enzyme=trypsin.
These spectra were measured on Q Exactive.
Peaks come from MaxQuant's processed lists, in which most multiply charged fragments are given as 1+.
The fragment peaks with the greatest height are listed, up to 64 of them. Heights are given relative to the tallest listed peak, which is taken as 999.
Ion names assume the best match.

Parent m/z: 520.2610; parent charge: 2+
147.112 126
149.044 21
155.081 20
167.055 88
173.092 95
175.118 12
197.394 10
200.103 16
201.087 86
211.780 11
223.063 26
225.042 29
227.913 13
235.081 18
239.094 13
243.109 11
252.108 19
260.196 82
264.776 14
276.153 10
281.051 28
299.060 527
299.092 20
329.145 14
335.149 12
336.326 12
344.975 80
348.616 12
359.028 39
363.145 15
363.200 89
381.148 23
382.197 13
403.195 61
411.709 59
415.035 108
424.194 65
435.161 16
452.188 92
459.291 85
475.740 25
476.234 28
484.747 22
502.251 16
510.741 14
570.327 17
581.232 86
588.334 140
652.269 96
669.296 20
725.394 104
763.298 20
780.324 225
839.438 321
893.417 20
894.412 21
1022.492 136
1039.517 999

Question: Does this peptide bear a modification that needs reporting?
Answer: No modification to report.

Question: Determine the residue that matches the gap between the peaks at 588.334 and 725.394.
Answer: The gap comes to 137.060. The residue that fits is histidine (H), residue mass 137.059.

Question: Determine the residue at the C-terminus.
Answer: Lysine (K)

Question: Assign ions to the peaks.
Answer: {"147.11": "y1", "260.20": "y2", "459.29": "y4", "588.33": "y5", "725.39": "y6", "363.20": "y6++", "839.44": "y7", "484.75": "y8++", "201.09": "b2", "452.19": "b4", "581.23": "b5", "652.27": "b6", "780.32": "b7", "893.42": "b8", "570.33": "y5-H2O", "411.71": "y7-NH3++", "475.74": "y8-H2O++", "476.23": "y8-NH3++", "435.16": "b4-NH3", "763.30": "b7-NH3", "173.09": "a2", "424.19": "a4", "1039.52": "precursor", "200.10": "internal-AQ", "252.11": "internal-NH", "329.15": "internal-EAQ", "894.41": "b8 iso1"}

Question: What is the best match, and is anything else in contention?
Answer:
* AENHEAQLK (confidence 99%)

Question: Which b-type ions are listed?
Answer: b2, b4, b5, b6, b7 and b8.